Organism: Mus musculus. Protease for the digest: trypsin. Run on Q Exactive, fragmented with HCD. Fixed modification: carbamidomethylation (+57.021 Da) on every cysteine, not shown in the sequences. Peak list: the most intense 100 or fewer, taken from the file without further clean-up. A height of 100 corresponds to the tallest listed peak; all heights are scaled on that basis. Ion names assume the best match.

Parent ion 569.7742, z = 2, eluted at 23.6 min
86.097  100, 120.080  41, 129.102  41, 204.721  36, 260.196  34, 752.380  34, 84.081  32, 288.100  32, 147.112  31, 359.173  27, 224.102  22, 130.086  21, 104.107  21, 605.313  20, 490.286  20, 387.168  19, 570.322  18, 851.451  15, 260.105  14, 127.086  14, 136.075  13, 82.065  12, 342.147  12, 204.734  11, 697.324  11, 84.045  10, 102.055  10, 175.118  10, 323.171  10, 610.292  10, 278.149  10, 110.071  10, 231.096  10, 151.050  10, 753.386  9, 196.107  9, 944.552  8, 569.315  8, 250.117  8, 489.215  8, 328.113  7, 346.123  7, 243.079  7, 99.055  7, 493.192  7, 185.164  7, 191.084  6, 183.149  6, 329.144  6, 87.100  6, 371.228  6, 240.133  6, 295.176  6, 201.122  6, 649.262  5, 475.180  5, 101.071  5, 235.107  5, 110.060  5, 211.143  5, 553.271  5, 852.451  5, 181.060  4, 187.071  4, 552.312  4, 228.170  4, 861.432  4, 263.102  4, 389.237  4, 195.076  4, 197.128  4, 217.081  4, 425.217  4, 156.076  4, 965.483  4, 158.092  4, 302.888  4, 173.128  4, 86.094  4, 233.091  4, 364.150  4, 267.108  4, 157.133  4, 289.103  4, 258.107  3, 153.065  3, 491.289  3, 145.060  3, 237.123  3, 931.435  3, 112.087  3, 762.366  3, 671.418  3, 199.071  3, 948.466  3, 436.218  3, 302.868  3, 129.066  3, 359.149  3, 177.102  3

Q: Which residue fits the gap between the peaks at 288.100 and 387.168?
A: Taking the difference yields 99.068, in agreement with valine (V), residue mass 99.068.

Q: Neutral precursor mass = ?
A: 1137.534 Da, where the mass equals 2 times (m/z − 1.00728).

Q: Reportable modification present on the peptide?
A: The answer is yes: acetylation on the N-terminus.

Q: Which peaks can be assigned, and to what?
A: y1 147.11 | y2 260.20 | y3 389.24 | y4 490.29 | y5 605.31 | y6 752.38 | y7 851.45 | y8 965.48 | b2 288.10 | b3 387.17 | b5 649.26 | y1-H2O 129.10 | y1-NH3 130.09 | y3-H2O 371.23 | y8-NH3 948.47 | a2 260.11 | a3 359.17 | int. DT-H2O 199.07 | int. DT 217.08 | int. TE 231.10 | int. FD-CO 235.11 | int. FD 263.10 | int. DTE-H2O 328.11 | int. DTE 346.12 | int. FDT 364.15 | int. FDTE 493.19 | immonium E-H2O 84.05 | immonium K-NH3 84.08 | immonium L/I 86.10 | immonium E 102.06 | immonium F 120.08 | immonium L/I iso1 87.10 | b2 iso1 289.10 | y4 iso1 491.29 | y6 iso1 753.39 | y7 iso1 852.45

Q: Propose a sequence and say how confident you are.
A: [Acetyl]-MNVFDTELK
How sure: 0.90